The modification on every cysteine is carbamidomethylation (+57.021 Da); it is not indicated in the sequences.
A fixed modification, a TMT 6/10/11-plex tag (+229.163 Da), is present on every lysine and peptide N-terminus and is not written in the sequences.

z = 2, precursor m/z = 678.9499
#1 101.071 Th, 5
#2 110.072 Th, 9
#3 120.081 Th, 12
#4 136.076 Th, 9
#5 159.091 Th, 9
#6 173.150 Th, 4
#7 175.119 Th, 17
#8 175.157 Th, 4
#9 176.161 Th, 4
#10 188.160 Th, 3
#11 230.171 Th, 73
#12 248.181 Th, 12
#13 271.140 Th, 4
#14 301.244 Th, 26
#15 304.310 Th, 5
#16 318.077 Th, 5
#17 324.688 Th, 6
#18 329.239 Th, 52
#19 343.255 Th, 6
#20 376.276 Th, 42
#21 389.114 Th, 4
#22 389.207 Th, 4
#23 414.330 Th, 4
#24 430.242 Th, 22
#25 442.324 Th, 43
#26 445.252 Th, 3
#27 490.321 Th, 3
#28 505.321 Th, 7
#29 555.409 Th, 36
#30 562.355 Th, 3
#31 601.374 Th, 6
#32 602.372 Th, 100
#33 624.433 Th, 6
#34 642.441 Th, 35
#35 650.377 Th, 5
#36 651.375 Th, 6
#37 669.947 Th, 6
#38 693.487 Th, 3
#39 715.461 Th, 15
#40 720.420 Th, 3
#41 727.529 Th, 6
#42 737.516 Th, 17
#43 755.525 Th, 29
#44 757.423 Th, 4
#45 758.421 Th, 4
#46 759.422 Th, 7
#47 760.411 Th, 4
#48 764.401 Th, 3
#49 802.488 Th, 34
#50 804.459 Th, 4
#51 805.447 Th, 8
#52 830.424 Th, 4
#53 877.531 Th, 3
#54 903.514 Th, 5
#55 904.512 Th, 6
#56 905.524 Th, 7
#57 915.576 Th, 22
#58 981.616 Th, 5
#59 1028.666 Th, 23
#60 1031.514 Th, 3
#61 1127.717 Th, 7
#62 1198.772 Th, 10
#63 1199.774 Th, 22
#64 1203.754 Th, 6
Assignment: VLLSLPEK 99%
Mods: only the fixed ones; Formula: C58[13C]8H115N11[15N]2O16; Calculated monoisotopic mass: 1355.8794 Da; Mass error: +4.3 ppm; Backbone bonds with an ion: 7 of 7; From protein: Cell cycle and apoptosis regulator 2 (Ccar2, F1LM55); Residues: 558-565; Species: Rattus norvegicus
Interpreted peaks:
#1 101.071 Th, 5 <unknown>
#2 110.072 Th, 9 <unknown>
#3 120.081 Th, 12 <unknown>
#4 136.076 Th, 9 <unknown>
#5 159.091 Th, 9 <unknown>
#6 173.150 Th, 4 <unknown>
#7 175.119 Th, 17 <unknown>
#8 175.157 Th, 4 <unknown>
#9 176.161 Th, 4 <unknown>
#10 188.160 Th, 3 <unknown>
#11 230.171 Th, 73 <intact tag>
#12 248.181 Th, 12 <unknown>
#13 271.140 Th, 4 <unknown>
#14 301.244 Th, 26 <a1>
#15 304.310 Th, 5 <unknown>
#16 318.077 Th, 5 <unknown>
#17 324.688 Th, 6 <unknown>
#18 329.239 Th, 52 <b1>
#19 343.255 Th, 6 <unknown>
#20 376.276 Th, 42 <y1>
#21 389.114 Th, 4 <unknown>
#22 389.207 Th, 4 <unknown>
#23 414.330 Th, 4 <a2>
#24 430.242 Th, 22 <unknown>
#25 442.324 Th, 43 <b2>
#26 445.252 Th, 3 <unknown>
#27 490.321 Th, 3 <unknown>
#28 505.321 Th, 7 <y2>
#29 555.409 Th, 36 <b3>
#30 562.355 Th, 3 <unknown>
#31 601.374 Th, 6 <unknown>
#32 602.372 Th, 100 <y3>
#33 624.433 Th, 6 <b4-H2O>
#34 642.441 Th, 35 <b4>
#35 650.377 Th, 5 <unknown>
#36 651.375 Th, 6 <unknown>
#37 669.947 Th, 6 <precursor-H2O²⁺>
#38 693.487 Th, 3 <unknown>
#39 715.461 Th, 15 <y4>
#40 720.420 Th, 3 <unknown>
#41 727.529 Th, 6 <a5>
#42 737.516 Th, 17 <b5-H2O>
#43 755.525 Th, 29 <b5>
#44 757.423 Th, 4 <unknown>
#45 758.421 Th, 4 <unknown>
#46 759.422 Th, 7 <unknown>
#47 760.411 Th, 4 <unknown>
#48 764.401 Th, 3 <unknown>
#49 802.488 Th, 34 <y5>
#50 804.459 Th, 4 <unknown>
#51 805.447 Th, 8 <unknown>
#52 830.424 Th, 4 <unknown>
#53 877.531 Th, 3 <unknown>
#54 903.514 Th, 5 <unknown>
#55 904.512 Th, 6 <unknown>
#56 905.524 Th, 7 <unknown>
#57 915.576 Th, 22 <y6>
#58 981.616 Th, 5 <b7>
#59 1028.666 Th, 23 <y7>
#60 1031.514 Th, 3 <unknown>
#61 1127.717 Th, 7 <unknown>
#62 1198.772 Th, 10 <unknown>
#63 1199.774 Th, 22 <unknown>
#64 1203.754 Th, 6 <unknown>

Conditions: Sample: Rattus norvegicus. The sample: material: adenohypophysis; multiplexed conditions: negative control and GnRH (gonadorelin) treated. Digestion was done with trypsin. These are HCD spectra acquired on Q Exactive HF.